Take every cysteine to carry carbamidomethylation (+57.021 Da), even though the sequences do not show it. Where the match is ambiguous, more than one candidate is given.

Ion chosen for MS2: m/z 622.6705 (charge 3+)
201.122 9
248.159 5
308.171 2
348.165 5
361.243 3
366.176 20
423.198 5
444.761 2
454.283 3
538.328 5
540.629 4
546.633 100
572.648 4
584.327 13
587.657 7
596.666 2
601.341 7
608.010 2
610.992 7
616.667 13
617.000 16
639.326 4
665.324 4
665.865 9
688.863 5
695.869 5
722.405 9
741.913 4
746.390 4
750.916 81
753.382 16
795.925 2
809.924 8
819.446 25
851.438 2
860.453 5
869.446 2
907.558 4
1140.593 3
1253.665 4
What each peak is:
248.159 y2 +TK
361.243 y3 +L
444.761 y7^2
601.341 y10^2 +LAQ(+0.98)
665.865 y11^2 +E
722.405 y12^2 +I
750.916 y13^2 +G
819.446 y14^2 +H
546.633 y14^3
584.327 y15^3 +L
366.176 b3 +DLH
423.198 b4 +G
665.324 b6 +IE
688.863 b12^2
753.382 b13^2 +E
809.924 b14^2 +L
860.453 b15^2 +T
741.913 y13-H2O^2
348.165 b3-H2O
851.438 b15-H2O^2
201.122 a2
616.667 precursor-H2O^3
617.000 precursor-NH3^3
308.171 int(LHG)
Best hit: DLHGIELAQ(+0.98)RLEELTK (0.95)
Mods: deamidation on Q9; Elemental formula: C81H136N22O28; Monoisotopic mass: 1864.9894 Da; Precursor mass error: +0.1 ppm; Explained intensity: 86%; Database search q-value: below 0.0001; Observed mass: 1864.990 Da; Order not fixed by the main ion series: L7-Q9, R10-E12

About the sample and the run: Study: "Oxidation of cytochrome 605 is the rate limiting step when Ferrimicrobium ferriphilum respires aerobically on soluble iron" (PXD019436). Species: Ferrimicrobium acidiphilum DSM 19497. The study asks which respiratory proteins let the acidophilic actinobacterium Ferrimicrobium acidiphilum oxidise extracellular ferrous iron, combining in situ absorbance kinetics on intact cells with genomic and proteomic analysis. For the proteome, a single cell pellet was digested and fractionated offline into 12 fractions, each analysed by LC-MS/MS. Recorded for this sample: strain: DSM 19497; material: cells. The sample was digested using trypsin. Tandem mass spectra were obtained on Orbitrap Fusion by means of HCD fragmentation.